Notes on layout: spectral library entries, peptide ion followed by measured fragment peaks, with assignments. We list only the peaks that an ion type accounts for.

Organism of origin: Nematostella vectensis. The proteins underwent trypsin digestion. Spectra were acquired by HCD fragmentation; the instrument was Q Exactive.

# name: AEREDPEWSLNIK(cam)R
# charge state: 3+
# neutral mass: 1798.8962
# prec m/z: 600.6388
mass/charge;Abundance;ion
159.092;100.0;imm(W)
175.119;27.0;y1
227.102;10.9;int PE
350.728;14.6;y5^2
360.235;13.5;y2
394.244;15.9;y6^2
473.319;12.2;y3
478.769;10.6;y7-NH3^2
507.221;5.1;b8^2
550.736;8.0;b9^2
570.332;9.4;y4-NH3
587.363;66.2;y4
698.317;9.6;b6
700.443;36.2;y5
787.476;78.1;y6
799.359;13.3;a7
827.349;78.7;b7
973.564;15.6;y7
1013.429;10.7;b8
1082.458;10.5;b9-H2O
1100.466;11.1;b9
Estimated probability: 0.90

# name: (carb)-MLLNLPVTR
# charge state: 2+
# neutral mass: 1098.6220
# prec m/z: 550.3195
mass/charge;Abundance;ion
86.097;91.8;imm(L/I)
87.055;5.7;imm(N)
104.053;28.7;imm(M)
147.059;28.5;a1
175.054;100.0;b1
175.119;12.8;y1
199.181;8.5;int LL-CO
227.175;4.4;int LL
228.134;11.4;y4-NH3^2
288.137;47.2;b2
401.222;8.7;b3
455.260;3.2;y4-NH3
472.288;38.8;y4
585.369;12.3;y5
699.412;45.2;y6
812.497;28.0;y7
925.582;12.6;y8
Estimated probability: 0.90

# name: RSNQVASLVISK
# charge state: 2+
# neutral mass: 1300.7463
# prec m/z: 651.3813
mass/charge;Abundance;ion
101.071;8.3;imm(Q)
129.102;71.7;y1-H2O
130.086;21.8;y1-NH3
147.113;45.3;y1
201.124;8.5;int SL
216.134;22.8;y2-H2O
234.145;100.0;y2
347.229;38.6;y3
363.187;21.5;b7-H2O^2
372.194;10.3;b7^2
419.730;35.2;b8-H2O^2
428.733;16.0;b8^2
478.271;16.8;b9^2
585.307;6.7;b5
642.382;12.2;parent-H2O^2
642.878;19.2;parent-H2O^2+i
725.371;15.8;b7-H2O
743.381;14.3;b7
856.464;44.6;b8
927.534;16.3;a9
955.531;74.6;b9
1040.627;15.9;a10
1068.615;43.0;b10
1155.654;12.3;b11
Estimated probability: 0.99